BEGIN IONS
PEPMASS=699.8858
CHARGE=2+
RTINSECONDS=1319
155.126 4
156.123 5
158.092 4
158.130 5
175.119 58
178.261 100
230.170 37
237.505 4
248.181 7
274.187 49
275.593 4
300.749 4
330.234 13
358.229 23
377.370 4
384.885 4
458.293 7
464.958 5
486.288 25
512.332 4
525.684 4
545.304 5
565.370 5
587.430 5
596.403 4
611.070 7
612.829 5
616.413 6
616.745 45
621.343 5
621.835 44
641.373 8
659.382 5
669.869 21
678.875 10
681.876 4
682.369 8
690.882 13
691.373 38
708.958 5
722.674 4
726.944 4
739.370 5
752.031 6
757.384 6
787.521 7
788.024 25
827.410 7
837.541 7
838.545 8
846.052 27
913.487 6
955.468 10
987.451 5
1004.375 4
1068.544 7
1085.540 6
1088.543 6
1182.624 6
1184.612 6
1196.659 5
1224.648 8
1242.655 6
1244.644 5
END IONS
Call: (tmt)-QQPDEQLRR
Certainty: fairly high, 95%
Modifications: a TMT 6/10/11-plex tag on the N-terminus; Elemental formula: C55[13C]4H100N19[15N]O19; Calculated monoisotopic mass: 1397.7578 Da; Precursor error: -0.5 ppm; Intensity explained: 34%; Cleavages seen: 6 of 8; Taxon: Cricetulus griseus
Labelled peaks:
175.119: y1
691.373: precursor-NH3^2+
230.170: tag ion
486.288: b2
358.229: b1
690.882: precursor-H2O^2+
330.234: a1
955.468: b6
1224.648: b8
1068.544: b7
827.410: b5
458.293: a2
913.487: y7
1196.659: a8
739.370: internal-PDEQLR
612.829: b8^2+
158.092: y1-NH3

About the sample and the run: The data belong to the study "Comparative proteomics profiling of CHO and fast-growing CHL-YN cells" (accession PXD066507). Species: Cricetulus griseus. Sample details: tmt channels: CHO-K1-IgG cells, CHL-YN-IgG cells, lung tissue (triplicates); fraction: 23. Digestion was done with trypsin. The peptide ions were fragmented by HCD; the mass spectrometer was Orbitrap Fusion Lumos.